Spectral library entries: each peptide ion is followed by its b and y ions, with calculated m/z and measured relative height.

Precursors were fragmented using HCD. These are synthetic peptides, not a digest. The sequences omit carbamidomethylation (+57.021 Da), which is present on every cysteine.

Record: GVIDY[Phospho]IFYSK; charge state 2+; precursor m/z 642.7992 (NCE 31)
147.113,5 y1;
157.097,22 b2;
234.145,19 y2;
270.181,5 b3;
385.208,1 b4;
397.208,26 y3;
508.212,2 y7^2+;
544.277,27 y4;
564.754,37 y8^2+;
628.238,2 b5;
657.361,13 y5;
900.390,30 y6;
1015.417,100 y7;
1128.501,39 y8;
1138.486,1 b9

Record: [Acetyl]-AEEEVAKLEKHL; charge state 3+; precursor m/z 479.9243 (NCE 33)
132.102,7 y1;
243.098,12 b2;
269.161,100 y2;
320.195,4 y5^2+;
384.242,13 y6^2+;
397.256,22 y3;
419.761,42 y7^2+;
469.295,35 y8^2+;
526.298,19 y4;
533.816,42 y9^2+;
598.338,40 y10^2+;
639.382,33 y5;
662.859,56 y11^2+;
767.477,23 y6;
838.515,31 y7;
937.583,9 y8;
1066.625,6 y9

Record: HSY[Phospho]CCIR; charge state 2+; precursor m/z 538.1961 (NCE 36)
175.119,40 y1;
225.098,29 b2;
288.203,8 y2;
448.234,7 y3;
468.128,2 b3;
608.264,11 y4;
788.189,9 b5;
851.294,30 y5;
938.326,100 y6

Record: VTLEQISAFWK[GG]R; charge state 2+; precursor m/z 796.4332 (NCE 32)
175.119,12 y1;
201.123,12 b2;
417.257,8 y2;
443.250,6 b4;
571.309,8 b5;
603.336,18 y3;
750.405,18 y4;
821.442,26 y5;
908.474,100 y6;
1021.558,41 y7;
1149.616,36 y8;
1278.659,24 y9;
1391.743,9 y10

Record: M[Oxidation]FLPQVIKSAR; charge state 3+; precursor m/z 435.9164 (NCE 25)
231.145,2 y4^2+;
287.687,3 y5^2+;
295.111,7 b2;
333.188,6 y3;
337.221,1 y6^2+;
401.251,3 y7^2+;
408.195,8 b3;
449.777,100 y8^2+;
461.283,13 y4;
506.319,35 y9^2+;
574.367,9 y5;
579.853,9 y10^2+;
673.436,7 y6;
801.494,2 y7;
898.547,3 y8

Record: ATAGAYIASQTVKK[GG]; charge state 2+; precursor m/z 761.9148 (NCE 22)
173.092,3 b2;
244.129,2 b3;
261.156,36 y1;
301.151,9 b4;
372.188,25 b5;
389.251,39 y2;
488.319,11 y3;
535.251,32 b6;
576.325,7 y9^2+;
589.367,17 y4;
611.843,6 y10^2+;
640.354,20 y11^2+;
648.335,32 b7;
675.872,37 y12^2+;
717.425,13 y5;
719.372,19 b8;
726.396,5 y13^2+;
804.457,59 y6;
806.404,6 b9;
875.495,100 y7;
934.463,8 b10;
988.579,64 y8;
1035.510,8 b11;
1134.579,12 b12;
1151.642,47 y9;
1222.679,6 y10;
1262.674,16 b13;
1279.700,9 y11;
1350.738,4 y12

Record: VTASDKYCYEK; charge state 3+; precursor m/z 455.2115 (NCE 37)
147.113,87 y1;
201.123,43 b2;
276.155,37 y2;
439.219,53 y3;
445.707,31 y6^2+;
503.221,17 y7^2+;
546.737,42 y8^2+;
582.255,27 y9^2+;
599.249,82 y4;
632.779,6 y10^2+;
762.313,100 y5;
890.408,30 y6;
1005.435,21 y7;
1092.467,31 y8;
1163.504,3 y9